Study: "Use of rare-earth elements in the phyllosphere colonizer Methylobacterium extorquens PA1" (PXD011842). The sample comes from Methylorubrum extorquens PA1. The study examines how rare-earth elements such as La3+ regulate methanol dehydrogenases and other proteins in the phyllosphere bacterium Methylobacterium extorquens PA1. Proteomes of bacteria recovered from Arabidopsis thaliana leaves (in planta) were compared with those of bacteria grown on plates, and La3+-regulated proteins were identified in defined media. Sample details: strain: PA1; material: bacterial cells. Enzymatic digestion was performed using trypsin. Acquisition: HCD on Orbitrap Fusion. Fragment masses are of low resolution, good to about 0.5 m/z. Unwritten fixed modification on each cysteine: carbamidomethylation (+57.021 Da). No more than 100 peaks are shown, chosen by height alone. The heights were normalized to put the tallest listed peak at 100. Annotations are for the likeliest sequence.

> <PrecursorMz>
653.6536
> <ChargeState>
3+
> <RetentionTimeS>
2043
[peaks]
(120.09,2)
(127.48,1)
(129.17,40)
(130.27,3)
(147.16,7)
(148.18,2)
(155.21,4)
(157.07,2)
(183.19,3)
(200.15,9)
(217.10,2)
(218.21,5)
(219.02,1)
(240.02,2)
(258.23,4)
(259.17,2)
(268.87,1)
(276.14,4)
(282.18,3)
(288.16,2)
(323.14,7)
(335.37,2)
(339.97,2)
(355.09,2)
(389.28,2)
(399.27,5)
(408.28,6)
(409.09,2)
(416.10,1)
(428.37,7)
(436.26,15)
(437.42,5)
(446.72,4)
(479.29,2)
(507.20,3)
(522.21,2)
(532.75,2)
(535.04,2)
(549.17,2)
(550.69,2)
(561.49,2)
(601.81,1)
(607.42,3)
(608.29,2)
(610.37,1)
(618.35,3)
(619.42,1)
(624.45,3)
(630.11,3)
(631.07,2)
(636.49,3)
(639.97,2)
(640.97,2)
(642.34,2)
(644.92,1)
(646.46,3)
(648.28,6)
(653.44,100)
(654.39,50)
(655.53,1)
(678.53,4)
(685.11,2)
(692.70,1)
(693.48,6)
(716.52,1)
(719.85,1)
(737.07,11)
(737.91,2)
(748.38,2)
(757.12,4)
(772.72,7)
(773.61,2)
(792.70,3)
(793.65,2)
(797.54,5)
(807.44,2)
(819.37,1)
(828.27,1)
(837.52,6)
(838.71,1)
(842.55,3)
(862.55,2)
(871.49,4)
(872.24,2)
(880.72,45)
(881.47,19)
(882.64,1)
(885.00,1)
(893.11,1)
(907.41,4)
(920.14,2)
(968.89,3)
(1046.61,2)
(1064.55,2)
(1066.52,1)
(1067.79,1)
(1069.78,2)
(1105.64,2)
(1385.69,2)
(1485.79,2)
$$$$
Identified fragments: y1 147.16, y2 276.14, y4 522.21, y7^2 446.72, y9 1064.55, y9^2 532.75, y12 1385.69, y12^2 693.48, y13^2 737.07, y14^2 772.72, y16^2 880.72, b2 200.15, b4 416.10, b8 748.38, b16^2 842.55, b17^2 907.41, y1-H2O 129.17, y2-H2O 258.23, y16-H2O^2 871.49, b4-NH3 399.27, immonium F 120.09
Best hit: AKSEASSSFGDDRVFVEK (firm, 99%)
PTMs: none | Chemical formula: C84H131N23O31 | Monoisotopic mass: 1957.9381 Da | Share of listed intensity explained: 31% | Cleavages seen: 10 of 17 | Stretches of unproven order: A1-K2, S3-E4, G10-D11, D12-V14, F15-V16